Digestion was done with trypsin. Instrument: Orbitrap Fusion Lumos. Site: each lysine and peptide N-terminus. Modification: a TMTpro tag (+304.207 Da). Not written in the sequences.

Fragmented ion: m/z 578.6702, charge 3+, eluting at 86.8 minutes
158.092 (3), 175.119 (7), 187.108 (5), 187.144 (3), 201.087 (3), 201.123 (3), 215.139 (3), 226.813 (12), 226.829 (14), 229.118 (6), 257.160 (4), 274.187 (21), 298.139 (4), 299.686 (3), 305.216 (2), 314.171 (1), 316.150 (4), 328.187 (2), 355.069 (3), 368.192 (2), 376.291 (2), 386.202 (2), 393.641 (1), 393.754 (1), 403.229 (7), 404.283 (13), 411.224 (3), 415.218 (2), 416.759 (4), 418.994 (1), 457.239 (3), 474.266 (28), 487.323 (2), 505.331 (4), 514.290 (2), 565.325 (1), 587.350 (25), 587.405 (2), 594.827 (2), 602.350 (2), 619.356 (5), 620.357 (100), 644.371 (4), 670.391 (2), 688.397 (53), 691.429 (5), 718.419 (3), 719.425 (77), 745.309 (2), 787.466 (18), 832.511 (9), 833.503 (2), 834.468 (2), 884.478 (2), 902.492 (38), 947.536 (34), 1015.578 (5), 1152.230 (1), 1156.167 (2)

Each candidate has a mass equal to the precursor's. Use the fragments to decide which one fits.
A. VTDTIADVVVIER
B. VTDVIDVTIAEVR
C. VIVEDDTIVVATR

It's B: VTDVIDVTIAEVR.

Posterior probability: 99%
Ions assigned: 158.092 y1-17, 175.119 y1, 187.144 internal-TI-28, 201.087 internal-AE, 201.123 internal-VT, 215.139 internal-TI, 229.118 internal-ID, 257.160 y2-17, 274.187 y2, 298.139 internal-TDV-18, 305.216 intact tag, 314.171 internal-IAE, 316.150 internal-TDV, 328.187 internal-DVI, 376.291 a1, 386.202 y3-17, 403.229 y3, 404.283 b1, 415.218 internal-TIAE, 457.239 y4-17, 474.266 y4, 487.323 b2-18, 505.331 b2, 587.350 y5, 602.350 b3-18, 620.357 b3, 670.391 y6-18, 688.397 y6, 691.429 a4, 719.425 b4, 787.466 y7, 832.511 b5, 884.478 y8-18, 902.492 y8, 947.536 b6, 1015.578 y9